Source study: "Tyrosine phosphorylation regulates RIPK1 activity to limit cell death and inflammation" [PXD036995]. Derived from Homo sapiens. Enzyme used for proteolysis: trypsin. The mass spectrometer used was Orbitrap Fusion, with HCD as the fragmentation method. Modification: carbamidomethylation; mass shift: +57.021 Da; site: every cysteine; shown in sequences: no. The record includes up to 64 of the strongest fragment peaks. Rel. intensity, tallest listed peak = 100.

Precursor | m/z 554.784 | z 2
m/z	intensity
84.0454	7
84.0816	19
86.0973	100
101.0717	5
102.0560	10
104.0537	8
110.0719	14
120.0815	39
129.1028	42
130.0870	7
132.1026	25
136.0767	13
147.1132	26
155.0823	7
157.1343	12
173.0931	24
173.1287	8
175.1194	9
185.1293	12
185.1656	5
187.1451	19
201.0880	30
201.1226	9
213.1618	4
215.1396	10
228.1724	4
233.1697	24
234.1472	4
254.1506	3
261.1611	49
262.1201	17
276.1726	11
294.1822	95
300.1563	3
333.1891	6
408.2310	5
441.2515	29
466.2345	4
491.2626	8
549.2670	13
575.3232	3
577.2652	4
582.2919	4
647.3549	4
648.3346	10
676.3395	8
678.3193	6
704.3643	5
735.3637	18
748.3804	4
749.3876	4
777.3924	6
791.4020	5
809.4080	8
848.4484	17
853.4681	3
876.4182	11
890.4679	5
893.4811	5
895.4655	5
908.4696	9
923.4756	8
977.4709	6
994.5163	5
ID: AEVKFEGDTL (99%)
Chemical formula: C49H77N11O18
Share of listed intensity explained: 35%
Bond coverage: 6 of 9
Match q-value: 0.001
Precursor neutral mass: 1107.553 Da
Order taken from the database: A1-E2, K4-F5, G7-D8
Ions assigned: {"imm. E-H2O": 84.05, "imm. K-NH3": 84.08, "imm. L/I": 86.10, "imm. E": 102.06, "imm. F": 120.08, "y1": 132.10, "a2": 173.09, "b2": 201.09, "y2-H2O": 215.14, "b3": 300.16, "b5": 575.32, "b6": 704.36, "y7-H2O": 791.40, "y7": 809.41, "b8": 876.42, "y8-H2O": 890.47, "y8": 908.47, "b9": 977.47}